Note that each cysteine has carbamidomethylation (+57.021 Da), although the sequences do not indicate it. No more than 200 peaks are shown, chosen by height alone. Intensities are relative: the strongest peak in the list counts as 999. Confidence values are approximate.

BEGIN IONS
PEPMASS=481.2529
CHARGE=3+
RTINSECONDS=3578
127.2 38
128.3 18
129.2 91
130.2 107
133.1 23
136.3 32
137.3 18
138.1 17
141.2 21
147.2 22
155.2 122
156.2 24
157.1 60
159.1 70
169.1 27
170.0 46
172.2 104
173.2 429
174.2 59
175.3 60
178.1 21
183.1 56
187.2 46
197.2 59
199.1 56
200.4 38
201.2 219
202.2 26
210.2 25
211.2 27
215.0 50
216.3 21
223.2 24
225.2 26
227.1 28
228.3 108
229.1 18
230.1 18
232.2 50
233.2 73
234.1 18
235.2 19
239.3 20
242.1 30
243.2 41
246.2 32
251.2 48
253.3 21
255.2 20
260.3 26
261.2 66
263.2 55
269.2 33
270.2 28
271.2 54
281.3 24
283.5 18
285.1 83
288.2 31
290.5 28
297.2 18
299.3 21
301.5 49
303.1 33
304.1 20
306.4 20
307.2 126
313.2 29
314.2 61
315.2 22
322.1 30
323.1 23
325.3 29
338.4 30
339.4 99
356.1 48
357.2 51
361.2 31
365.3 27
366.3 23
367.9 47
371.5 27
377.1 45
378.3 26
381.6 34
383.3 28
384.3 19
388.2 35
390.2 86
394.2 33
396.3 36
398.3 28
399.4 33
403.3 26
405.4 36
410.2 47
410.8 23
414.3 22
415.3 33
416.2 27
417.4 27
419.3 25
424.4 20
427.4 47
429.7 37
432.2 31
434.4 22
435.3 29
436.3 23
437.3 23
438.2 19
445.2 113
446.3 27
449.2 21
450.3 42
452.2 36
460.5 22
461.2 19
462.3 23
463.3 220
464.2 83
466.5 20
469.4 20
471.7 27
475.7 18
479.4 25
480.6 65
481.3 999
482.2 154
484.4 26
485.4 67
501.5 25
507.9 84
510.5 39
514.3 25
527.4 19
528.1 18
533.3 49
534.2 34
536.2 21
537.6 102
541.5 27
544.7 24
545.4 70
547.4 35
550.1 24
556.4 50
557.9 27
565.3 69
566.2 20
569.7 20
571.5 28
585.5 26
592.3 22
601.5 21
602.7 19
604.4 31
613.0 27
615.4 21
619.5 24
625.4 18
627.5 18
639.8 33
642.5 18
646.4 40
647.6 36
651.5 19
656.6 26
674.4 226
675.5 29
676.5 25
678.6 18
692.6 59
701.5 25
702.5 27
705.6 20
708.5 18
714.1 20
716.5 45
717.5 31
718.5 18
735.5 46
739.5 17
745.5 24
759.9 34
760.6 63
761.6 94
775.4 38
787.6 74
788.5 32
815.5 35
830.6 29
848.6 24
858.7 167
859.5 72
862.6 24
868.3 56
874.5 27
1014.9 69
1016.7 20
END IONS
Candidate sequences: {"AELNGVALHFEGGK": "firm, 99%"}
Mods: none
Theoretical neutral mass: 1440.7361 Da
Order taken from the database: A1-E2, G12-K14
Assignments: 129.2: y1-H2O | 130.2: y1-NH3 | 173.2: a2 | 183.1: b2-H2O | 201.2: b2 | 261.2: y3 | 314.2: b3 | 390.2: y4 | 485.4: b5 | 507.9: y10++ | 537.6: y5 | 674.4: y6 | 675.5: y6 13C | 787.6: y7 | 788.5: y7 13C | 858.7: y8 | 859.5: y8 13C

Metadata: Digestion enzyme: trypsin. Fragmentation = HCD. Fragment m/z values are accurate only to about 0.5.